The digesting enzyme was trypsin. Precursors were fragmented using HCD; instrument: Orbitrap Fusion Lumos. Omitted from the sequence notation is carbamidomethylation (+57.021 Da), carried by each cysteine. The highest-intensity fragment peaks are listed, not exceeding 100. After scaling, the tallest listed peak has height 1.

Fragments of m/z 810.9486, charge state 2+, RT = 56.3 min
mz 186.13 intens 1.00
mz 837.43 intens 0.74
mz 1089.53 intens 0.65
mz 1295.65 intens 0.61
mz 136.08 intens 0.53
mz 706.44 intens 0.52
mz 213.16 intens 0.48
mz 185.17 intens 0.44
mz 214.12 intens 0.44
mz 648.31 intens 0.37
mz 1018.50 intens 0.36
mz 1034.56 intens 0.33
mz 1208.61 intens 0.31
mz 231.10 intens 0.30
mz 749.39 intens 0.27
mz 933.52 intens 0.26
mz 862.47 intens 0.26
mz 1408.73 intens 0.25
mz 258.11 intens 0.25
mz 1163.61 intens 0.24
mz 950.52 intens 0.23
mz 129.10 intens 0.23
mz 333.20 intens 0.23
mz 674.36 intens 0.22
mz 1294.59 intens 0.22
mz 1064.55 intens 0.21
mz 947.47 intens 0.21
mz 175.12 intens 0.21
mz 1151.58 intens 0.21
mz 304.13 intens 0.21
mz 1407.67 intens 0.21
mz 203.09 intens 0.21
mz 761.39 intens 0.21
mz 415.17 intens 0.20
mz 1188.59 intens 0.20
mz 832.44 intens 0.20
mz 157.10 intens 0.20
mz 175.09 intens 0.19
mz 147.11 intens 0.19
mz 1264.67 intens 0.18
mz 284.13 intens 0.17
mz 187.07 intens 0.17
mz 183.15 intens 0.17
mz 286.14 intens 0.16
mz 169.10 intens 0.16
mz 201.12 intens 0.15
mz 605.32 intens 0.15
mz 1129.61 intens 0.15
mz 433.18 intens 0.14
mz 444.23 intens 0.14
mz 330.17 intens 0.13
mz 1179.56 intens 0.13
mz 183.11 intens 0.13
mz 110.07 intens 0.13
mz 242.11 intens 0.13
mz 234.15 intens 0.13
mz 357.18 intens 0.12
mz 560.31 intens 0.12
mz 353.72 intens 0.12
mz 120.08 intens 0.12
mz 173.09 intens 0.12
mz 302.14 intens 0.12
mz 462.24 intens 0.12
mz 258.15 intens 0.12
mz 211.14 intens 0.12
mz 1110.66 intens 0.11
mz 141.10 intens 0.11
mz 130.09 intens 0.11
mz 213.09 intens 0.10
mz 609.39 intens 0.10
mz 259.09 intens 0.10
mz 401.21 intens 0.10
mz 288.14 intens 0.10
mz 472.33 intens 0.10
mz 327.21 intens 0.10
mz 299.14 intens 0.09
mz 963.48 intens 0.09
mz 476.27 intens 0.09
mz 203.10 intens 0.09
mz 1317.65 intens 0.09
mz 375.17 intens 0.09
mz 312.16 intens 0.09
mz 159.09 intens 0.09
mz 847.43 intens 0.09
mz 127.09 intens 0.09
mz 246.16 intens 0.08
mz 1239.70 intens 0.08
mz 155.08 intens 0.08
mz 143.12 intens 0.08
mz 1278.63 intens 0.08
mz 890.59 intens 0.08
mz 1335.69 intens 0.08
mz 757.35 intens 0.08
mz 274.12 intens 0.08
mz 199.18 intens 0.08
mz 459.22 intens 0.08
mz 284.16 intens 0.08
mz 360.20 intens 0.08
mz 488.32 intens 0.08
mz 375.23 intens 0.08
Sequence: VLLSGSNIYNSLNAR (confident)
Modified residues: none
Precursor error: +12.0 ppm
Explained intensity: 27%
Backbone bonds with an ion: 13 of 14
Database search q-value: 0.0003
Measured neutral mass: 1619.883 Da
Residues the ladder does not order: S11-L12
Ions assigned: 136.08 (immonium Y), 175.12 (y1), 185.17 (a2), 213.16 (b2), 246.16 (y2), 258.15 (internal LSG), 360.20 (y3), 560.31 (y5), 674.36 (y6), 761.39 (y14^2+), 837.43 (y7), 950.52 (y8), 1064.55 (y9), 1151.58 (y10), 1208.61 (y11), 1278.63 (y12-17), 1295.65 (y12), 1408.73 (y13)
Apparently also in the isolation window: VGEATETALTCLVEK, 2+, precursor 810.92. Ions: 147.11 (y1), 157.10 (b2), 286.14 (b3), 375.23 (y3), 749.39 (y6), 862.47 (y7), 933.52 (y8), 1034.56 (y9), 1163.61 (y10), 1335.69 (y12)